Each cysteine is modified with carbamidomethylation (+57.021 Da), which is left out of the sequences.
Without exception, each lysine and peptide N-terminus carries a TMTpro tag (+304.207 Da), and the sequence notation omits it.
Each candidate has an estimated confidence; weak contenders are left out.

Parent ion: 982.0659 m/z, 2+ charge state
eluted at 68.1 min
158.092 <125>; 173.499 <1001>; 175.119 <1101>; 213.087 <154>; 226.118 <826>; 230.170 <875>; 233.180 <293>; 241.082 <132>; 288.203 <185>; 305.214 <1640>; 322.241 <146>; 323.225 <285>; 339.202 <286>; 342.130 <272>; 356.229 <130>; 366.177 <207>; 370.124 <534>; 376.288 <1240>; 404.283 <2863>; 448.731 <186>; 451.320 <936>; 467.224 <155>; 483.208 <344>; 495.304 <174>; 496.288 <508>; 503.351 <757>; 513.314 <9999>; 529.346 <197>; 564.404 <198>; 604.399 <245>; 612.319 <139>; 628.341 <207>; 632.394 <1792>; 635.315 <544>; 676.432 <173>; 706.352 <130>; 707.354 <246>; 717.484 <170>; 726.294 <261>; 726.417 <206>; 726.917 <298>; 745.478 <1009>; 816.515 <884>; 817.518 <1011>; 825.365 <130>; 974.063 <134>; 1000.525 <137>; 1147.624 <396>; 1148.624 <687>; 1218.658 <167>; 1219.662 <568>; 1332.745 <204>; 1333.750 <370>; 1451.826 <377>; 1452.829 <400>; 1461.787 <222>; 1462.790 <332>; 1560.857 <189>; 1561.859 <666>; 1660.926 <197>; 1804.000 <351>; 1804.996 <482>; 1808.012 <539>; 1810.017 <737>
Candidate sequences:
- VVEIAPATHLDPQLR, probability 99%
Modified residues: only the fixed ones
Calculated monoisotopic mass: 1962.1223 Da
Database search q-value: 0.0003
Protein match: Pyruvate carboxylase, mitochondrial (Pc, P52873)
Fragment matches:
mz,ion
158.09,y1-17
175.12,y1
213.09,internal DP
226.12,internal PQ
288.20,y2
305.21,intact tag
339.20,internal PQL
366.18,internal HLD
376.29,a1
404.28,b1
467.22,internal THLD
495.30,y4-18
496.29,y4-17
503.35,b2
513.31,y4
604.40,a3
628.34,y5
632.39,b3
635.32,internal PATHLD
717.48,a4
745.48,b4
816.52,b5
1147.62,y10
1218.66,y11

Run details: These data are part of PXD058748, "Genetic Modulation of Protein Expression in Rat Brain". The sample was taken from Rattus norvegicus. Experimental condition: material: whole brain. Peptides were produced with trypsin as the protease. Mass spectrometer Orbitrap Fusion, fragmentation HCD.